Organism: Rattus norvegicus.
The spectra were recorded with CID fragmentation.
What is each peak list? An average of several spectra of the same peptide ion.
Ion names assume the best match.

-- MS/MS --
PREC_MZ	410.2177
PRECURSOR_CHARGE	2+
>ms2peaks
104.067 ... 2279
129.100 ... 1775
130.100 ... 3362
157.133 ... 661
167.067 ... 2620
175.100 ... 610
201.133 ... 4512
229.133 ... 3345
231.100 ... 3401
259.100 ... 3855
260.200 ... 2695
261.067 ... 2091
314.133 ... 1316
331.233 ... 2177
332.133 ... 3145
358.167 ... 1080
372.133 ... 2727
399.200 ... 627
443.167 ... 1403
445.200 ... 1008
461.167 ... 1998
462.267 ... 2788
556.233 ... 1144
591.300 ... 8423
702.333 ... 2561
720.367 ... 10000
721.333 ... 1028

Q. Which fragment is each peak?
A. 720.367: y6, 591.300: y5, 332.133: internal-EMA, 462.267: y4, 260.200: y2, 702.333: y6-H2O, 331.233: y3, 461.167: internal-EEMA, 129.100: y1-H2O, 358.167: b3

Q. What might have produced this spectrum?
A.
* VEEMAIK (prob. 99%)

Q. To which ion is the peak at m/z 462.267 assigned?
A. That peak, m/z 462.267, is y4: the last 4 residues (MAIK), charge 1+.

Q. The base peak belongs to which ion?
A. That's y6 at m/z 720.367, in other words the last 6 residues (EEMAIK), charge 1+.

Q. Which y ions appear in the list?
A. y2, y3, y4, y5 and y6.